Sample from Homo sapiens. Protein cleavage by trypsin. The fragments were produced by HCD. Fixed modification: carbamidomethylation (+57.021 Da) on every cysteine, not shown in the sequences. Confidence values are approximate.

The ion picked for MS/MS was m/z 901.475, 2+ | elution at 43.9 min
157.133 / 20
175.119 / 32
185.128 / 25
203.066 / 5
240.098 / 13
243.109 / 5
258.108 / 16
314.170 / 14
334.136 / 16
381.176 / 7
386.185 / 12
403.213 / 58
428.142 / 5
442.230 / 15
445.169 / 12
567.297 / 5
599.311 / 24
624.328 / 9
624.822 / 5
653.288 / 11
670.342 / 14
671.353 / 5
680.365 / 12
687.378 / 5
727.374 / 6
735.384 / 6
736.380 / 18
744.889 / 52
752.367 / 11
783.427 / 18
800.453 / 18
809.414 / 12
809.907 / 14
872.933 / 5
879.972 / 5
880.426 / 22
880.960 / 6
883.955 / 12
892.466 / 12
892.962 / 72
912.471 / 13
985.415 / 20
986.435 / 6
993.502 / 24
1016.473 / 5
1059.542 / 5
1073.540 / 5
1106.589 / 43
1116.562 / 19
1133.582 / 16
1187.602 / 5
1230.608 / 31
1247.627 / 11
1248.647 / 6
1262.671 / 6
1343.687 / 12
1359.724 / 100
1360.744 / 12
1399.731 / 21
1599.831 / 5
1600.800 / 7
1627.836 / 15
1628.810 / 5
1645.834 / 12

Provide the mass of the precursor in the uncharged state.
The m/z less the proton mass (1.00728), all multiplied by 2, is 1800.935 Da.

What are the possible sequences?
ALEQLNGFELAGRPMR, 99%

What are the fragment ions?
| m/z | ion |
|---|---|
| 175.12 | y1 |
| 403.21 | y3 |
| 687.38 | y6 |
| 800.45 | y7 |
| 1133.58 | y10 |
| 567.30 | y10++ |
| 1247.63 | y11 |
| 744.89 | y13++ |
| 809.41 | y14++ |
| 185.13 | b2 |
| 314.17 | b3 |
| 442.23 | b4 |
| 1399.73 | b13 |
| 1627.84 | b15 |
| 386.19 | y3-NH3 |
| 599.31 | y5-NH3 |
| 670.34 | y6-NH3 |
| 783.43 | y7-NH3 |
| 912.47 | y8-NH3 |
| 1059.54 | y9-NH3 |
| 1116.56 | y10-NH3 |
| 1230.61 | y11-NH3 |
| 1343.69 | y12-NH3 |
| 736.38 | y13-NH3++ |
| 1600.80 | y14-NH3 |
| 157.13 | a2 |
| 1599.83 | a15 |
| 892.47 | p-H2O++ |
| 892.96 | p-NH3++ |
| 240.10 | internal EQ-H2O |
| 258.11 | internal EQ |